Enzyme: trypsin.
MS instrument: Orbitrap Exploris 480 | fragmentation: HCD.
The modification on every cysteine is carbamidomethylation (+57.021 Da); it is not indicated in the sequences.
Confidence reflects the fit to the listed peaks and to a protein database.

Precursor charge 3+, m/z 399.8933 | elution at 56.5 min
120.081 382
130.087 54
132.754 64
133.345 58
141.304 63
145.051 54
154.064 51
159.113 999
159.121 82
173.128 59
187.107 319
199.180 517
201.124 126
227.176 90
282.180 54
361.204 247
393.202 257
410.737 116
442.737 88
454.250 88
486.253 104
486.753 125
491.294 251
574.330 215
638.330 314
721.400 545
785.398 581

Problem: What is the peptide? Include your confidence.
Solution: LLSVFM(ox)SRTK
Chance of being right: 99%

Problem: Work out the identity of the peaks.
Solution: 120.081 = imm(F) | 130.087 = y(1)-NH3 | 159.113 = SV-CO internal | 173.128 = LS-CO internal | 187.107 = SV internal | 199.180 = a(2) | 201.124 = LS internal | 227.176 = b(2) | 361.204 = y(6)-CH4SO^2+ | 393.202 = y(6)^2+ | 410.737 = y(7)-CH4SO^2+ | 442.737 = y(7)^2+ | 454.250 = y(8)-CH4SO^2+ | 486.253 = y(8)^2+ | 486.753 = y(8)^2+ isotope | 491.294 = y(4) | 574.330 = y(5)-CH4SO | 638.330 = y(5) | 721.400 = y(6)-CH4SO | 785.398 = y(6)